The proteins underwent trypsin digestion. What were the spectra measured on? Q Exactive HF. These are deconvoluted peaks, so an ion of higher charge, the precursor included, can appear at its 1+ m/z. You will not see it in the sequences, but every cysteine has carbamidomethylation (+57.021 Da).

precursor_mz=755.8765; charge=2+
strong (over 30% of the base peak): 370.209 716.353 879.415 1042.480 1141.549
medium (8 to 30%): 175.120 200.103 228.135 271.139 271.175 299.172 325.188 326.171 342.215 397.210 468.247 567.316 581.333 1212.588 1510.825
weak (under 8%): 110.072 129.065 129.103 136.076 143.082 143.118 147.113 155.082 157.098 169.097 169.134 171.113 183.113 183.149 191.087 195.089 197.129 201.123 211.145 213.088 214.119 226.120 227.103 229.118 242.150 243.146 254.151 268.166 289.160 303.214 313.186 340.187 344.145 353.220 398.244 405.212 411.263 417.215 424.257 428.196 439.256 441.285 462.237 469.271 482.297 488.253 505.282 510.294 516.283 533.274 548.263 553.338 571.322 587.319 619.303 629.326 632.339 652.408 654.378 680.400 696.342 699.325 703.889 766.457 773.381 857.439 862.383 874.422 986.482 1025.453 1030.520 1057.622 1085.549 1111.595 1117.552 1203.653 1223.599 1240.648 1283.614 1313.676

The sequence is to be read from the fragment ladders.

Given a precursor m/z of 755.8765 and a charge of 2+, the neutral mass equals 1509.738 Da.

y series, reading in from the C-terminus, initial value water plus a proton (19.018):
y1 175.120: +156.102 = R
y2 289.160: +114.040 = N
y4 548.263: +259.103 = maybe C(+57.02) + V, or M + Q; order not shown
y5 619.303: +71.040 = A
y6 716.353: +97.050 = P
y7 879.415: +163.062 = Y
y8 1042.480: +163.065 = Y
y9 1141.549: +99.069 = V
y10 1212.588: +71.039 = A
y11 1283.614: +71.026 = A
Interval from the last y ion to the full peptide (MH+): 227.13 = maybe A + R, or L/I + N, or Q + V; order not shown

b series, read from the N-terminus, beginning at a proton (1.007):
b 157.098: +156.091 = maybe R, or G + V; order not shown
b 228.135: +71.037 = A
b 299.172: +71.037 = A
b 370.209: +71.037 = A
b 632.339: +262.130 = maybe V + Y; order not shown

So far the sequence reads [156.091 Da]AAAVYYPA[259.103 Da]NR, with masses in place of the unread parts.

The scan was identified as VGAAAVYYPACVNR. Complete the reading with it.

156.091 = VG (calculated 156.090)
259.103 = C(cam)V (calculated 259.099)
The peptide's calculated mass is 1509.740 Da.

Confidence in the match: 0.99
Annotation: int. GA = 129.065, a2 = 129.103, imm. Y = 136.076, int. AA = 143.082, int. AV-CO = 143.118, b2 = 157.098, int. PA = 169.097, int. AV = 171.113, y1 = 175.120, int. GAA = 200.103, int. VN = 214.119, b3 = 228.135, int. AAV = 242.150, int. GAAA = 271.139, a4 = 271.175, y2 = 289.160, b4 = 299.172, int. AAAV = 313.186, a5 = 342.215, b5 = 370.209, int. AAVY = 405.212, int. PACV = 428.196, y4 = 548.263, y5 = 619.303, b7 = 632.339, y6-NH3 = 699.325, y6 = 716.353, y7-NH3 = 862.383, y7 = 879.415, y8-NH3 = 1025.453, y8 = 1042.480, y9 = 1141.549, y10 = 1212.588, y11 = 1283.614